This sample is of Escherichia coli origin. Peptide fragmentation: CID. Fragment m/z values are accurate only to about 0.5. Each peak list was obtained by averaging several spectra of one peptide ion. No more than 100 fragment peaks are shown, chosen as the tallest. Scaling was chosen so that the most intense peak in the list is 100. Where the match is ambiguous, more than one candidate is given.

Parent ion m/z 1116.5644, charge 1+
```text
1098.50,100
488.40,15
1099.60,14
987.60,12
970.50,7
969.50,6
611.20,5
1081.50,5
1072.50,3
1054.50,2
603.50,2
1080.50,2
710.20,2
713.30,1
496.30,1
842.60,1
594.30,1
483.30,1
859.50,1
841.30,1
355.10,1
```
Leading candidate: EQQQDVITR
Assignment confidence: 0.99
Modifications: none
Formula: C45H77N15O18
Theoretical neutral mass: 1115.5571 Da
Explained intensity: 70%
Protein: Formate acetyltransferase 1 (pflB, P09373)
Peaks accounted for: 488.40 is y4; 603.50 is y5; 987.60 is y8; 1098.50 is p-18